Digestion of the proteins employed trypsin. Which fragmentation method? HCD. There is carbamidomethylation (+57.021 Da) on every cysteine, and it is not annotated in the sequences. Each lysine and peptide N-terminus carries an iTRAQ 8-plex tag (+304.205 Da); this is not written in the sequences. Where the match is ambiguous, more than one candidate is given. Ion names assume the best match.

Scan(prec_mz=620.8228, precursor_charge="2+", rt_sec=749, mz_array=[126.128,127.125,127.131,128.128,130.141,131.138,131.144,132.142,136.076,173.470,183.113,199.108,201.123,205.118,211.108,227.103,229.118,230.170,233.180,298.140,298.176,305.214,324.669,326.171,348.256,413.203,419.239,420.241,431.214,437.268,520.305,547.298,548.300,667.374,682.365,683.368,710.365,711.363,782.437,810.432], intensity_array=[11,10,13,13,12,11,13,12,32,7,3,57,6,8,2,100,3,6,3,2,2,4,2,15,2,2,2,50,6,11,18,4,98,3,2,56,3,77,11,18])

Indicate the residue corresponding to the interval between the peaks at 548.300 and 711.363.
They sit 163.063 apart, and that matches tyrosine (Y) (residue mass 163.063).

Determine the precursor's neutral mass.
1239.631 Da = 2 × (m/z − 1.00728).

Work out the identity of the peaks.
y2 205.118, y4 431.214, b1 420.241, b2 548.300, b3 711.363, b4 810.432, y4-H2O 413.203, a2 520.305, a3 683.368, a4 782.437, internal PE-CO 199.108, internal EV-CO 201.123, internal EV-H2O 211.108, internal PE 227.103, internal EV 229.118, internal VPE 326.171, Y immonium 136.076, cleaved tag 305.214

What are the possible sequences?
DQYVPEVS
Confidence: confident